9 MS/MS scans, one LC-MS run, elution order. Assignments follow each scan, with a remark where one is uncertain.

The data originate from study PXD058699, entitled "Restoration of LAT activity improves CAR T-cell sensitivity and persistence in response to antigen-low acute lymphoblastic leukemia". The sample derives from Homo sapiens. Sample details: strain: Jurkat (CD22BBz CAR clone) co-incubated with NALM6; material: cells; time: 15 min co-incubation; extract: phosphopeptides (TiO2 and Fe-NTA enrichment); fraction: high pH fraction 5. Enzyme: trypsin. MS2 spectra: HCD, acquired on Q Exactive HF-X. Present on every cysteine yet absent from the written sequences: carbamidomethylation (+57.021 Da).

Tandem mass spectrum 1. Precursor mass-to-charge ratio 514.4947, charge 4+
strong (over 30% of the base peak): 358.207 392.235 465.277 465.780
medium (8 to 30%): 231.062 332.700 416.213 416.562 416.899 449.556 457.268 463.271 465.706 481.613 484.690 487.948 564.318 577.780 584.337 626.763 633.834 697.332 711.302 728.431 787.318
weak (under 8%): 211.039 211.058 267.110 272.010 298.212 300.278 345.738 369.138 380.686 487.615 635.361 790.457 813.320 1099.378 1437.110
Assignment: R(+6.02)QNSGDS(+79.97)HLGGGPAATAGGPR(+6.02)
How sure: 0.50
Competing matches: R(+6.02)QNS(+79.97)GDSHLGGGPAATAGGPR(+6.02) 0.40
Measured neutral mass: 2053.950 Da
Explained peaks under the best match: 392.235 y4 | 463.271 y5 | 484.690 b8^2 | 564.318 y6 | 577.780 b12-H3PO4^2 | 626.763 b12^2 | 635.361 y7 | 697.332 b15-H3PO4^2

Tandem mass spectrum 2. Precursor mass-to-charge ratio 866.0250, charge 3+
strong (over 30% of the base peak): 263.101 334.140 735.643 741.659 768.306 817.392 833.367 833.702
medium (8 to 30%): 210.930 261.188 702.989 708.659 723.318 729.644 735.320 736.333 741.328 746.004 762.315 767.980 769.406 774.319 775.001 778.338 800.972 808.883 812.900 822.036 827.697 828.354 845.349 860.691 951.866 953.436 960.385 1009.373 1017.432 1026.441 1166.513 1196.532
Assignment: FDALK(+4.03)DDDS(+79.97)GDHDQNEENSTQK(+4.03)
How sure: 0.85
Competing matches: none of these 0.15
PTMs: a SILAC label on K5, phosphorylation on S9 and a SILAC label on K22
Calculated mass: 2595.0486 Da
Precursor mass error: +1.8 ppm
Measured neutral mass: 2595.053 Da
Order taken from the database: F1-D2, L4-K5, D7-H12, D13-Q14, N15-K22
Explained peaks: 261.188 y2-H2O | 263.101 b2 | 334.140 b3 | 833.367 prec-H3PO4^3 | 833.702 prec-H3PO4^3 13C | 845.349 y15-H3PO4^2 | 951.866 y16^2 | 953.436 y8 | 960.385 y17-H3PO4^2 | 1009.373 y17^2 | 1026.441 y18-H3PO4^2 | 1196.532 y10

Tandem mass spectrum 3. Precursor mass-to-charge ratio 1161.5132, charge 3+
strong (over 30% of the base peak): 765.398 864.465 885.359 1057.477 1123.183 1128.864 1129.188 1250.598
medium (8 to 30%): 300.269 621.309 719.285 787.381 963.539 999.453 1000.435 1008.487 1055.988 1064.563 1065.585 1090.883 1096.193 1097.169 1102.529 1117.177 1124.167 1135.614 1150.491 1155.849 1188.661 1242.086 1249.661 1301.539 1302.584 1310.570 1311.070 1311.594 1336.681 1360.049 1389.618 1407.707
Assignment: SSSQR(+6.02)S(+79.97)PS(+79.97)PGPNHTSNSSNASNATVVPQNSSAR(+6.02)
How sure: 0.40
Competing matches: S(+79.97)SSQR(+6.02)SPS(+79.97)PGPNHTSNSSNASNATVVPQNSSAR(+6.02) 0.25; SS(+79.97)SQR(+6.02)SPS(+79.97)PGPNHTSNSSNASNATVVPQNSSAR(+6.02) 0.10; SSS(+79.97)QR(+6.02)SPS(+79.97)PGPNHTSNSSNASNATVVPQNSSAR(+6.02) 0.10; none of these 0.15
Measured neutral mass: 3481.518 Da
Explained peaks under the best match: 621.309 b6-H3PO4 | 719.285 b6 | 765.398 y7 | 864.465 y8 | 885.359 b8-H3PO4 | 963.539 y9 | 1064.563 y10 | 1128.864 prec-H3PO4^3 | 1135.614 y11 | 1155.849 prec-NH3^3 | 1242.086 y25-NH3^2 | 1249.661 y12 | 1250.598 y25^2 | 1301.539 b25-NH3^2 | 1310.570 b26-H3PO4^2 | 1311.070 b26-H3PO4^2 13C | 1336.681 y13 | 1407.707 y14

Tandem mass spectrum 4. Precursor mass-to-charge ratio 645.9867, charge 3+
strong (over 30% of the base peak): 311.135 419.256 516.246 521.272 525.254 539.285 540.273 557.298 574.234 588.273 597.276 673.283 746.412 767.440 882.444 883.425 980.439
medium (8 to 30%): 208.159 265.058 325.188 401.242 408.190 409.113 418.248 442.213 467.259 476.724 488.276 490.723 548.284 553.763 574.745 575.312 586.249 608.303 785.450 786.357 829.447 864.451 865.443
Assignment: TAGNSEFLGK(+4.03)T(+79.97)PGQNAQK(+4.03)
How sure: 0.55
Competing matches: none of these 0.45
Measured neutral mass: 1934.938 Da
Explained peaks: 325.188 y6^2 | 521.272 y9-H2O^2 | 575.312 y5-NH3 | 746.412 y7 | 829.447 y8-H3PO4 | 882.444 y16^2

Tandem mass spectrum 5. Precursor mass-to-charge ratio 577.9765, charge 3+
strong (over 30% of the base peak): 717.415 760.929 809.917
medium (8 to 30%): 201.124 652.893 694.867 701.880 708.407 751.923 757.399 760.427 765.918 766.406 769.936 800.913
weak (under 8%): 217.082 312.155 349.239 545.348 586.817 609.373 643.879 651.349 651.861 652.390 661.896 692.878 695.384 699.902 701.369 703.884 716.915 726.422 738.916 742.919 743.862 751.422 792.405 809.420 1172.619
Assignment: LSESQLSFR(+6.02)R(+6.02)S(+79.97)PTK(+4.03)
How sure: 0.75
Competing matches: LSESQLS(+79.97)FR(+6.02)R(+6.02)SPTK(+4.03) 0.10
Measured neutral mass: 1730.908 Da
Explained peaks under the best match: 201.124 b2 | 217.082 internal SE | 312.155 b3-H2O | 349.239 y3 | 545.348 y9-H3PO4^2 | 609.373 y10-H3PO4^2 | 652.893 y11-H3PO4^2 | 692.878 y11-H2O^2 | 701.880 y11^2 | 717.415 y12-H3PO4^2 | 757.399 y12-H2O^2 | 760.929 y13-H3PO4^2 | 766.406 y12^2 | 800.913 y13-H2O^2 | 809.917 y13^2

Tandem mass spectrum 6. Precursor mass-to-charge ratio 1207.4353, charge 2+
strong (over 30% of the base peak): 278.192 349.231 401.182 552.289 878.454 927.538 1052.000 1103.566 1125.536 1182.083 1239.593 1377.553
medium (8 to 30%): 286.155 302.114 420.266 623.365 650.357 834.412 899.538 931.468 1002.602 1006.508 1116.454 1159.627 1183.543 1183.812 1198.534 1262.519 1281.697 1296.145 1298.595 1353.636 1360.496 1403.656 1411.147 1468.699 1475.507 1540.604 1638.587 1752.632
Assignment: VWDYNYDDES(+79.97)DS(+79.97)DTEAAPR(+6.02)
How sure: 0.70
Competing matches: none of these 0.30
Measured neutral mass: 2412.856 Da
Explained peaks: 278.192 y2 | 286.155 b2 | 349.231 y3 | 401.182 b3 | 420.266 y4 | 650.357 y6 | 834.412 y8-H3PO4 | 1360.496 y12-H3PO4 | 1638.587 y14-H3PO4 | 1752.632 y15-H3PO4

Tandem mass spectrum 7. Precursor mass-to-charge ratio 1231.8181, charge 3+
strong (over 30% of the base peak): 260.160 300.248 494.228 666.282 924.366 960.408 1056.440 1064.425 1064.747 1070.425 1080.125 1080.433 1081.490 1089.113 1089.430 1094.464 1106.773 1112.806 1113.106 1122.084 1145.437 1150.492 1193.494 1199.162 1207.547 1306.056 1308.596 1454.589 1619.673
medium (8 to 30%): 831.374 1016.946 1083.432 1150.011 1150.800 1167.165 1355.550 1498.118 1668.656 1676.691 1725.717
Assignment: TR(+6.02)DDGDEEGLLTHSEEELEHS(+79.97)QDT(+79.97)DADDGALQ
How sure: 0.90
PTMs: a heavy SILAC label on R2, phosphorylation on S21 and phosphorylation on T24
Calculated mass: 3692.4256 Da
Precursor mass error: +1.9 ppm
Measured neutral mass: 3692.432 Da
Order taken from the database: T1-D4, G5-D6, G9-L10, H13-E15, S21-A30, L31-Q32
Explained peaks: 260.160 y2 | 494.228 b4 | 666.282 b6 | 831.374 b15^2 | 924.366 b8 | 960.408 b17^2 | 1016.946 b18^2 | 1081.490 b19^2 | 1094.464 b10 | 1150.011 b20^2 | 1199.162 prec-H3PO4^3 | 1207.547 b11 | 1306.056 b23-H3PO4^2 | 1308.596 b12 | 1668.656 b30-H3PO4^2

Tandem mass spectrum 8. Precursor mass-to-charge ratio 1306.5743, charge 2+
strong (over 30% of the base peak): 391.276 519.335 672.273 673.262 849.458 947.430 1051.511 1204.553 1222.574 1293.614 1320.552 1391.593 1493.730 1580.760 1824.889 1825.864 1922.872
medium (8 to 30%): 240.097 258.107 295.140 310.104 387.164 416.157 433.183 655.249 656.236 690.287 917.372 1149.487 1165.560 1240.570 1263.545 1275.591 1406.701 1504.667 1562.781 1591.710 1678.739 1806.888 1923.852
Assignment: EQFGNNPFSSLAGNSDSSSS(+79.97)QPLR(+6.02)
How sure: 0.40
Competing matches: EQFGNNPFSSLAGNSDSSS(+79.97)SQPLR(+6.02) 0.25; EQFGNNPFSSLAGNSDSS(+79.97)SSQPLR(+6.02) 0.15; EQFGNNPFSSLAGNSDS(+79.97)SSSQPLR(+6.02) 0.15
Measured neutral mass: 2611.134 Da
Explained peaks under the best match: 240.097 b2-H2O | 258.107 b2 | 387.164 b3-H2O | 391.276 y3 | 433.183 internal FGNN | 519.335 y4 | 672.273 b6-H2O | 673.262 b6-NH3 | 690.287 b6 | 849.458 y8-H3PO4 | 917.372 b8-NH3 | 947.430 y8 | 1051.511 y10-H3PO4 | 1149.487 y10 | 1165.560 y11-H3PO4 | 1222.574 y12-H3PO4 | 1263.545 y11 | 1293.614 y13-H3PO4 | 1320.552 y12 | 1391.593 y13 | 1406.701 y14-H3PO4 | 1493.730 y15-H3PO4 | 1504.667 y14 | 1580.760 y16-H3PO4 | 1591.710 y15 | 1678.739 y16 | 1824.889 y18-H3PO4 | 1922.872 y18

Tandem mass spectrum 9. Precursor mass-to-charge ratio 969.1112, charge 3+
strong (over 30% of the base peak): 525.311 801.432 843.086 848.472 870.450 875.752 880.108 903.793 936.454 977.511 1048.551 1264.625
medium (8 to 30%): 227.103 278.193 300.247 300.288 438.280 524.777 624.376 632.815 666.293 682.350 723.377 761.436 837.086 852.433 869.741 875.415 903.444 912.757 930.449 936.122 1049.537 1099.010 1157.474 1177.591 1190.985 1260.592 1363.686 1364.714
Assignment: VT(+79.97)PTK(+4.03)ES(+79.97)YTEEIVSEAESHVSGISR(+6.02)
How sure: 0.55
Competing matches: VT(+79.97)PTK(+4.03)ESYT(+79.97)EEIVSEAESHVSGISR(+6.02) 0.15; VT(+79.97)PT(+79.97)K(+4.03)ESYTEEIVSEAESHVSGISR(+6.02) 0.10; VTPT(+79.97)K(+4.03)ES(+79.97)YTEEIVSEAESHVSGISR(+6.02) 0.05; none of these 0.15
Measured neutral mass: 2904.312 Da
Explained peaks under the best match: 438.280 y4 | 524.777 y10^2 | 525.311 y5 | 624.376 y6 | 632.815 y12^2 | 666.293 b11-H3PO4^2 | 682.350 y13^2 | 761.436 y7 | 848.472 y8 | 875.752 y23^3 | 936.454 prec-H3PO4^3 | 977.511 y9 | 1048.551 y10 | 1177.591 y11 | 1264.625 y12 | 1363.686 y13